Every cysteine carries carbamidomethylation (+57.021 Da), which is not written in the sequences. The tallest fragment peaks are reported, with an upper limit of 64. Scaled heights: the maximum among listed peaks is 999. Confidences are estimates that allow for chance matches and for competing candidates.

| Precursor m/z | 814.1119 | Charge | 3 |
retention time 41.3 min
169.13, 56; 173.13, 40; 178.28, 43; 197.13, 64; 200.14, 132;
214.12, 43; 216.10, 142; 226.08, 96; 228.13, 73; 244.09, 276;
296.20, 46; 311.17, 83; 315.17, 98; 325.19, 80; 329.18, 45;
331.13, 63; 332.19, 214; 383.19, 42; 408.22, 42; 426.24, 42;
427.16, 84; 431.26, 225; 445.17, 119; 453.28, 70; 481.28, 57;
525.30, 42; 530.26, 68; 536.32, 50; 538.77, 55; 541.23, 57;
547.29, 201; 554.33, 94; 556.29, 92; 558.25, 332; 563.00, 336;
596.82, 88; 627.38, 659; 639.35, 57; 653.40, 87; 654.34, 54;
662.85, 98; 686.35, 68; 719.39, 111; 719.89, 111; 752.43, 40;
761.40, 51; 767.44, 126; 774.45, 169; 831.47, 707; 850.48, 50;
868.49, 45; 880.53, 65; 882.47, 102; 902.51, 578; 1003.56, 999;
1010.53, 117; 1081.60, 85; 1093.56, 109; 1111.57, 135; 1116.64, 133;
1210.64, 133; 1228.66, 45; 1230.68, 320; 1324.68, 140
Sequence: NESNIKPVQTVNITAGFPVVGQK
Posterior probability: 0.99
Mods: none; Monoisotopic mass: 2439.3122 Da; Bonds covered: 17 of 22; Observed mass: 2439.314 Da
Explained peaks:
169.13, 56 int PV-CO; 173.13, 40 none; 178.28, 43 none; 197.13, 64 int PV; 200.14, 132 int NI-CO;
214.12, 43 int VN; 216.10, 142 a2; 226.08, 96 b2-H2O; 228.13, 73 int NI; 244.09, 276 b2;
296.20, 46 int PVV; 311.17, 83 int VQT-H2O; 315.17, 98 y3-NH3; 325.19, 80 int PVQ; 329.18, 45 int VQT;
331.13, 63 b3; 332.19, 214 y3; 383.19, 42 none; 408.22, 42 none; 426.24, 42 int PVQT;
427.16, 84 b4-H2O; 431.26, 225 y4; 445.17, 119 b4; 453.28, 70 int NIKP; 481.28, 57 int PVVGQ;
525.30, 42 int PVQTV; 530.26, 68 a5; 536.32, 50 none; 538.77, 55 none; 541.23, 57 b5-NH3;
547.29, 201 b10-H2O²⁺; 554.33, 94 none; 556.29, 92 b10²⁺; 558.25, 332 b5; 563.00, 336 none;
596.82, 88 b11-H2O²⁺; 627.38, 659 y6; 639.35, 57 int PVQTVN; 653.40, 87 none; 654.34, 54 b12-NH3²⁺;
662.85, 98 b12²⁺; 686.35, 68 b6; 719.39, 111 b13²⁺; 719.89, 111 b13²⁺ isotope; 752.43, 40 none;
761.40, 51 b14-NH3²⁺; 767.44, 126 none; 774.45, 169 y7; 831.47, 707 y8; 850.48, 50 none;
868.49, 45 none; 880.53, 65 none; 882.47, 102 b8; 902.51, 578 y9; 1003.56, 999 y10;
1010.53, 117 b9; 1081.60, 85 none; 1093.56, 109 b10-H2O; 1111.57, 135 b10; 1116.64, 133 y11;
1210.64, 133 b11; 1228.66, 45 none; 1230.68, 320 y12; 1324.68, 140 b12

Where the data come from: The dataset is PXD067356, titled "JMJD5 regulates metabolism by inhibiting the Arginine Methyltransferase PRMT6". The study covers Homo sapiens and Mus musculus. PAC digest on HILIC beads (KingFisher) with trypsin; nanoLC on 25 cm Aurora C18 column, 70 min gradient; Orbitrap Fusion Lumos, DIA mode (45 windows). Experimental condition: genotype: JMJD5 wild type. The protein sample was treated with trypsin for digestion. Instrument used: Orbitrap Fusion Lumos. Fragmentation used: HCD.